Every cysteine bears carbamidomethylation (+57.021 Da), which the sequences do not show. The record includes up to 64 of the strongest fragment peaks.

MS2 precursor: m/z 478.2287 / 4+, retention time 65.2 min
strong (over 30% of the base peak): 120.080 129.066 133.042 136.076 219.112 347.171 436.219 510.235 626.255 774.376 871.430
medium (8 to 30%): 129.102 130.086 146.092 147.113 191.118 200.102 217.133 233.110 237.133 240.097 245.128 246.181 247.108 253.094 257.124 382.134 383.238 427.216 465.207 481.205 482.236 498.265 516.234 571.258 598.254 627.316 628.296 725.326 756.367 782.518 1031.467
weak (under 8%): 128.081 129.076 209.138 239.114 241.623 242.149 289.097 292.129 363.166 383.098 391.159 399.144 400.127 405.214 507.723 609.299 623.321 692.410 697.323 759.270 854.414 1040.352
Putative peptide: FAQYLQQCPFEDHVK, 99%
Modifications: only the fixed ones
Formula: C87H124N22O25S
Theoretical neutral mass: 1908.8829 Da
Intensity explained: 79%
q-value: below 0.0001
Organism: Homo sapiens
Measured neutral mass: 1908.886 Da
Termini: one end was not made by the enzyme
Order taken from the database: F1-A2, F10-E11
Peak assignments: 120.08 is immonium F | 129.10 is y1-H2O | 130.09 is y1-NH3 | 133.04 is immonium C(cam) | 136.08 is immonium Y | 147.11 is y1 | 191.12 is a2 | 200.10 is internal AQ | 209.14 is internal HV-CO | 217.13 is internal PF-CO | 219.11 is b2 | 237.13 is internal HV | 242.15 is internal LQ | 245.13 is internal PF | 246.18 is y2 | 253.09 is internal DH | 257.12 is internal QQ | 289.10 is internal QC | 292.13 is internal QY | 347.17 is b3 | 363.17 is internal AQY | 382.13 is internal EDH | 383.24 is y3 | 405.21 is internal QYL | 427.22 is y7-H2O²⁺ | 436.22 is y7²⁺ | 481.21 is internal EDHV | 482.24 is a4 | 498.27 is y4 | 507.72 is y8-NH3²⁺ | 510.24 is b4 | 516.23 is y8²⁺ | 571.26 is y9-H2O²⁺ | 609.30 is y5-H2O | 623.32 is b5 | 626.26 is internal PFEDH | 725.33 is internal PFEDHV | 756.37 is y6-H2O | 774.38 is y6 | 871.43 is y7 | 1031.47 is y8

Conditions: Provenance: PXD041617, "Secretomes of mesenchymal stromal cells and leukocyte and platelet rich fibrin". This sample is of Homo sapiens origin. The study compares the secreted proteome of human bone marrow mesenchymal stromal cells with that of leukocyte- and platelet-rich fibrin, an established growth-factor therapy, in the context of wound healing and regeneration. Conditioned media from three donors per group were analysed by label-free quantitative proteomics, with an additional pooled sample per group. Recorded for this sample: material: L-PRF conditioned medium; extract: conditioned medium, 3 kDa ultrafiltration. The digestion used trypsin. Instrument: LTQ Orbitrap Elite, HCD.